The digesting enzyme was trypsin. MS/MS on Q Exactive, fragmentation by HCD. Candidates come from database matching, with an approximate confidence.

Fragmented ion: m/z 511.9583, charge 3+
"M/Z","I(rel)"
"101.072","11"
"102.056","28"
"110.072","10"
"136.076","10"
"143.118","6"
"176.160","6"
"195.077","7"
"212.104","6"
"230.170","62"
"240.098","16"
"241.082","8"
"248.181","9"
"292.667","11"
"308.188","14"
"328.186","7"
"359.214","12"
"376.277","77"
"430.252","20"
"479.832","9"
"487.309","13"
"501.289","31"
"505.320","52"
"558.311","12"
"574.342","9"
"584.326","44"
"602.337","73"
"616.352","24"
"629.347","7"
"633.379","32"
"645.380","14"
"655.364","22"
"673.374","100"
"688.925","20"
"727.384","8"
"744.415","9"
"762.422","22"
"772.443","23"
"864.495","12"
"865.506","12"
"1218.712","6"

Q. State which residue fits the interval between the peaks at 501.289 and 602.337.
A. The difference is 101.048, which corresponds to threonine (T), residue mass 101.048.

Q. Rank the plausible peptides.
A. (tmt)-EAATAVEQEK(tmt)
Probability correct: 0.99

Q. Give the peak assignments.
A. 101.072 [Q immonium], 102.056 [E immonium], 230.170 [whole tag], 308.188 [y3-H2O²⁺], 359.214 [b1], 376.277 [y1], 430.252 [b2], 487.309 [y2-H2O], 501.289 [b3], 505.320 [y2], 574.342 [a4], 584.326 [b4-H2O], 602.337 [b4], 616.352 [y3-NH3], 633.379 [y3], 645.380 [a5], 655.364 [b5-H2O], 673.374 [b5], 744.415 [y4-H2O], 762.422 [y4], 772.443 [b6]